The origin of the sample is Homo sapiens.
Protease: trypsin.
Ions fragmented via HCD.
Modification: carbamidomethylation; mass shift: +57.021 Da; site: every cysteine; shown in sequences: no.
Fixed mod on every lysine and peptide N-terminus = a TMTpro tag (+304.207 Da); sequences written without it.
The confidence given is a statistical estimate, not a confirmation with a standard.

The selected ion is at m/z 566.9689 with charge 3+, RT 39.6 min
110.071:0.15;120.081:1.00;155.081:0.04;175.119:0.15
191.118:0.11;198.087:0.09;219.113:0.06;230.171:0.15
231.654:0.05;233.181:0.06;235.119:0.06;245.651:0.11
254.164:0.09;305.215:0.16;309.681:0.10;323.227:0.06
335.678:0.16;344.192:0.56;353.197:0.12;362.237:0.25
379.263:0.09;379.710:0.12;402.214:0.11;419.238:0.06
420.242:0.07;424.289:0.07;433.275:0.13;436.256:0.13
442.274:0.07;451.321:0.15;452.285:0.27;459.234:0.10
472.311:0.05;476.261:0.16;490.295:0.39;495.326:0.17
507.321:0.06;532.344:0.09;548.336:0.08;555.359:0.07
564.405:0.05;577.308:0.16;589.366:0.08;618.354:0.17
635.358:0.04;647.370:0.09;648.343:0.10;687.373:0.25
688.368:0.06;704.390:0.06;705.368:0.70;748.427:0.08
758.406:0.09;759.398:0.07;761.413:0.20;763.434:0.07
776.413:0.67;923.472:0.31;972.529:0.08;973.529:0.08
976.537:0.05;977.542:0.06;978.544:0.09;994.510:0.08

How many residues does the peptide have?
Residue count: 14.

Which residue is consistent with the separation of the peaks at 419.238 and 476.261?
The match is glycine (G): gap 57.023, residue mass 57.021.

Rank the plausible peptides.
GQQSAFAGATGPFR, almost certain

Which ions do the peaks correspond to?
ion	m/z
Imm-F	120.08
y7	705.37
b5	776.41
b2	490.30
b6	923.47
b4-H2O	687.37
b1	362.24
b3	618.35
y4	476.26
tag ion	305.22
y5	577.31
y1	175.12
y3-NH3	402.21
internal-AF-CO	191.12
y6	648.34
y4-NH3	459.23
b5-H2O	758.41
b7	994.51
a5	748.43
b5-NH3	759.40
internal-AF	219.11
y3	419.24
b4-NH3	688.37
internal-GP	155.08

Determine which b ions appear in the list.
b1, b2, b3, b5, b6 and b7.

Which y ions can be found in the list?
y1, y3, y4, y5, y6 and y7.

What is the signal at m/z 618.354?
The m/z 618.354 peak is b3, meaning the first 3 residues (GQQ), charge 1+.